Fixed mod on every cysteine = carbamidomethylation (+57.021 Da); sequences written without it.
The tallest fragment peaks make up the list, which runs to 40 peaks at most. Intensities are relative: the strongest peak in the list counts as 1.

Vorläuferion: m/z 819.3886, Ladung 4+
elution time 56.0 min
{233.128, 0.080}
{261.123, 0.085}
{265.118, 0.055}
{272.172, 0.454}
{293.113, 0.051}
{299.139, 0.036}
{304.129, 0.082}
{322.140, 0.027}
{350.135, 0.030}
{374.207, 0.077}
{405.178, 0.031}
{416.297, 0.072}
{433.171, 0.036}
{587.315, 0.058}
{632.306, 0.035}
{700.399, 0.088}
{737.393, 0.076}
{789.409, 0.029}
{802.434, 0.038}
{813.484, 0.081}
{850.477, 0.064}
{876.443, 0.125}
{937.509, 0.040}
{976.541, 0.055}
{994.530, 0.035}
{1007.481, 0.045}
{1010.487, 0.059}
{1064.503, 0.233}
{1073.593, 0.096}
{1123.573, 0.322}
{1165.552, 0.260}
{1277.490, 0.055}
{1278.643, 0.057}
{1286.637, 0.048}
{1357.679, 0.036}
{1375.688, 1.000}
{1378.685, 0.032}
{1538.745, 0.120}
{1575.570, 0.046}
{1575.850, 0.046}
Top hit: ISTALHNLSGEYEGTYYPLTGMSEEDRIK (good)
PTMs: none | Monoisotopic mass: 3273.5500 Da | Share of listed intensity explained: 71% | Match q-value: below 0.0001 | Precursor neutral mass: 3273.525 Da | Residues the ladder does not order: I1-N7, E13-Y16, E24-D26, R27-K29
Peak assignments:
{233.128, 0.080} internal YP-CO
{261.123, 0.085} internal YP
{265.118, 0.055} internal TY
{272.172, 0.454} unassigned
{293.113, 0.051} internal EY
{299.139, 0.036} unassigned
{304.129, 0.082} internal GTY-H2O
{322.140, 0.027} internal GTY
{350.135, 0.030} internal GEY
{374.207, 0.077} internal YPL
{405.178, 0.031} unassigned
{416.297, 0.072} y3
{433.171, 0.036} unassigned
{587.315, 0.058} unassigned
{632.306, 0.035} unassigned
{700.399, 0.088} unassigned
{737.393, 0.076} b7
{789.409, 0.029} y6
{802.434, 0.038} unassigned
{813.484, 0.081} unassigned
{850.477, 0.064} b8
{876.443, 0.125} y7
{937.509, 0.040} b9
{976.541, 0.055} unassigned
{994.530, 0.035} b10
{1007.481, 0.045} y8
{1010.487, 0.059} unassigned
{1064.503, 0.233} y9
{1073.593, 0.096} unassigned
{1123.573, 0.322} b11
{1165.552, 0.260} y10
{1277.490, 0.055} unassigned
{1278.643, 0.057} y11
{1286.637, 0.048} b12
{1357.679, 0.036} y12-H2O
{1375.688, 1.000} y12
{1378.685, 0.032} unassigned
{1538.745, 0.120} y13
{1575.570, 0.046} unassigned
{1575.850, 0.046} unassigned

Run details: The sample derives from Schistosoma mansoni. Experimental condition: material: esophageal fragment; time: adult, 45 days after mouse infection. Protease: trypsin.